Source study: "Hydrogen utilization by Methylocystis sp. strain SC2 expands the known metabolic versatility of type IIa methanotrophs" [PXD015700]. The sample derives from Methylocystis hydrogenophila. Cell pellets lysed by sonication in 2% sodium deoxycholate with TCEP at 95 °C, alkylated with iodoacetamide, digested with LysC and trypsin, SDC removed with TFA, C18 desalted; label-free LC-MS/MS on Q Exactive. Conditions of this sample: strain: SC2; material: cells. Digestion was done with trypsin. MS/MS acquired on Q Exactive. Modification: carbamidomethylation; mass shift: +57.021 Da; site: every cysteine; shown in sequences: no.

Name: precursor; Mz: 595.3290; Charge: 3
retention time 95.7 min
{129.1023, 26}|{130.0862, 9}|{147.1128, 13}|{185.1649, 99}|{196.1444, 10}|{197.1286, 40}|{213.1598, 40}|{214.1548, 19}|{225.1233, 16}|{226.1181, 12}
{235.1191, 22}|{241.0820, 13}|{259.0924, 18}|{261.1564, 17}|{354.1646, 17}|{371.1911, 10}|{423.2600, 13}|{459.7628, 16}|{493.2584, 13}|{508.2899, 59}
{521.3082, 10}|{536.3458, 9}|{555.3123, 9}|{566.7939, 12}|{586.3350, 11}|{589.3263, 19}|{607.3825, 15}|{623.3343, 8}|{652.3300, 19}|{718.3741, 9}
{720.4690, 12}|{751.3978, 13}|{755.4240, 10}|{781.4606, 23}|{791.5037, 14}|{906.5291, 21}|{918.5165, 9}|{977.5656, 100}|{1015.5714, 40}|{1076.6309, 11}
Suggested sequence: QLEELGVPHFIFLNK
Probability: 0.99
Competing matches: none close
Modifications: none
Calculated mass: 1782.9669 Da
Error: -0.9 ppm
Intensity explained: 56%
Bonds covered: 8 of 14
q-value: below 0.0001
Precursor neutral mass: 1782.965 Da
Residues whose order the peaks leave open: Q1-E3, E4-L5, G6-V7, F10-I11, F12-L13
Peak identities: 129.1023 -> y1-H2O, 130.0862 -> y1-NH3, 147.1128 -> y1, 197.1286 -> int(VP), 214.1548 -> a2, 225.1233 -> b2-NH3, 235.1191 -> int(PH), 241.0820 -> int(EE-H2O), 259.0924 -> int(EE), 261.1564 -> y2, 354.1646 -> b3-NH3, 371.1911 -> b3, 459.7628 -> y7^2, 493.2584 -> b9-H2O^2, 508.2899 -> y8^2, 521.3082 -> y4, 566.7939 -> b10-H2O^2, 586.3350 -> y10^2, 589.3263 -> parent-H2O^3, 623.3343 -> b11-H2O^2, 652.3300 -> b6-H2O, 751.3978 -> b7-H2O, 755.4240 -> int(PHFIFL), 781.4606 -> y6, 918.5165 -> y7, 1015.5714 -> y8